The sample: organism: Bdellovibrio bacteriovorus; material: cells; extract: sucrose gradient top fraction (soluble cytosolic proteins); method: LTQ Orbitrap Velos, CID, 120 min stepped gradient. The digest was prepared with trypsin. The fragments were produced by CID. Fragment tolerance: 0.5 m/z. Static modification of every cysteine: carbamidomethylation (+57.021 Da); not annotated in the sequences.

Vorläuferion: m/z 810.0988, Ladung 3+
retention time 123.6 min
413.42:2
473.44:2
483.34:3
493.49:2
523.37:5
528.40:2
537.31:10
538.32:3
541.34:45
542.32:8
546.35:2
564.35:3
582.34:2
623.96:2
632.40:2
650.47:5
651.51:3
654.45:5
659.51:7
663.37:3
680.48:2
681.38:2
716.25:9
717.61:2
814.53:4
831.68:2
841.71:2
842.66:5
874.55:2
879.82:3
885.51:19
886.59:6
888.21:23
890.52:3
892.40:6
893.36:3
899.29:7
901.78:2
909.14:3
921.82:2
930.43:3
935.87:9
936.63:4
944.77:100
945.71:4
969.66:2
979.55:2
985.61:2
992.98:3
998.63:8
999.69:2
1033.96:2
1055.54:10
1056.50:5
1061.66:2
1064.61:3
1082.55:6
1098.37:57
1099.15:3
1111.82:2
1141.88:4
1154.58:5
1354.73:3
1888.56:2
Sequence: ALHGNPQEQVDQLLACLPPISK, 99%
Elemental formula: C106H174N30O33S; Calculated mass: 2427.2580 Da; Cleavages seen: 10 of 21; From protein: Flagellar motor switch protein FliG C-terminal domain-containing protein (B9G79_14110, A0A1Z3NB04); Location: 79-100; Species: Bdellovibrio bacteriovorus; Observed mass: 2427.275 Da
Fragment ions: 541.34 is y5, 654.45 is y6, 814.53 is y7, 885.51 is y8, 998.63 is y9, 1111.82 is y10, 1354.73 is y12, 659.51 is b12(2+), 716.25 is b13(2+), 888.21 is b16(2+), 944.77 is b17(2+), 992.98 is b18(2+), 1098.37 is b20(2+), 1141.88 is b21(2+), 523.37 is y5-H2O, 650.47 is b12-H2O(2+), 935.87 is b17-H2O(2+) or b17-NH3(2+), 542.32 is y5 iso1, 886.59 is y8 iso1, 999.69 is y9 iso1